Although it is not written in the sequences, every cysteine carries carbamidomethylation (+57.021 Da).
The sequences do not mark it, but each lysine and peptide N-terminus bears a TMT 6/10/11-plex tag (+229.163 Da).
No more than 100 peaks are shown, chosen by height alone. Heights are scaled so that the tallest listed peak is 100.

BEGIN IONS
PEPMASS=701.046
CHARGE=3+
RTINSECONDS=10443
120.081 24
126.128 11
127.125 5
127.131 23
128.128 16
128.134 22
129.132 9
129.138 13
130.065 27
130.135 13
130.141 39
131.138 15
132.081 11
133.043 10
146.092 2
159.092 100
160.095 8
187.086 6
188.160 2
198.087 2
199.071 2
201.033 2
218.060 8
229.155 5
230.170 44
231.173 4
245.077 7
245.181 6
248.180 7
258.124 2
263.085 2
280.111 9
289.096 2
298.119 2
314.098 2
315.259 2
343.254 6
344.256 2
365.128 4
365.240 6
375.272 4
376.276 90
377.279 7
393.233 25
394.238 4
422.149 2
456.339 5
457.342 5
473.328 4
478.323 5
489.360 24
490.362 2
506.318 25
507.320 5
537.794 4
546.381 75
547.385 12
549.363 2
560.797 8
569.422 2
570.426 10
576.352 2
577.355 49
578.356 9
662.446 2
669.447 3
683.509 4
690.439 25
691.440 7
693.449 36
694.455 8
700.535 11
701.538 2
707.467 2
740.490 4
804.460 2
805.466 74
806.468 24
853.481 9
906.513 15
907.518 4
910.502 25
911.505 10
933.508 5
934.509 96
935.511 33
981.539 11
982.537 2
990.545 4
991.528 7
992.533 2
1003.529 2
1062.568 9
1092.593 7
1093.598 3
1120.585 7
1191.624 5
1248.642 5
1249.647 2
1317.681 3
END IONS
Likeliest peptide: YIALDEWAGCFGIK
P(correct): 99%
Modifications: only the fixed ones | Elemental formula: C93[13C]8H151N19[15N]2O25S | Monoisotopic mass: 2100.1120 Da | Source protein: SPARC (SPARC, P09486) | Organism: Homo sapiens | Measured neutral mass: 2100.116 Da | Order taken from the database: none
Fragment ions: 159.092 -> imm(W), 934.509 -> b6, 376.276 -> y1, 546.381 -> y3, 805.466 -> b5, 577.355 -> b3, 230.170 -> intact tag, 130.141 -> tag reporter, 693.449 -> y4, 935.511 -> b6 13C, 506.318 -> b2, 690.439 -> b4, 910.502 -> y6, 393.233 -> b1, 120.081 -> imm(F), 806.468 -> b5 13C, 489.360 -> y2, 127.131 -> tag reporter, 128.134 -> tag reporter, 128.128 -> tag reporter, 131.138 -> tag reporter, 906.513 -> a6, 129.138 -> tag reporter, 130.135 -> tag reporter, 547.385 -> y3 13C, 126.128 -> tag reporter, 981.539 -> y7, 911.505 -> y6 13C, 133.043 -> imm(C(cam)), 578.356 -> b3 13C, 129.132 -> tag reporter, 853.481 -> y5, 218.060 -> internal GC, 694.455 -> y4 13C, 160.095 -> imm(W) 13C, 691.440 -> b4 13C, 245.077 -> internal DE, 377.279 -> y1 13C, 1092.593 -> a7, 1120.585 -> b7, 365.240 -> a1, 245.181 -> y2 2+, 478.323 -> a2, 507.320 -> b2 13C, 127.125 -> tag reporter, 1191.624 -> b8, 1248.642 -> b9, 365.128 -> internal GCF, 231.173 -> intact tag 13C, 394.238 -> b1 13C, 907.518 -> a6 13C, 1093.598 -> a7 13C, 258.124 -> internal WA, 490.362 -> y2 13C, 289.096 -> internal AGC, 549.363 -> a3, 662.446 -> a4, 982.537 -> y7 13C, 1249.647 -> b9 13C, 422.149 -> internal GCFG

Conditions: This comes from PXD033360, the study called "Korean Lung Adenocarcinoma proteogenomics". Sample source (organism): Homo sapiens. Experimental condition: material: lung tissue; clinical group: never-smoker lung adenocarcinoma without EGFR or ALK alteration; extract: tryptic peptides, high-pH reversed-phase fraction, global proteome; fraction: 3. Enzyme used for proteolysis: trypsin. Fragmentation: HCD; instrument: Q Exactive.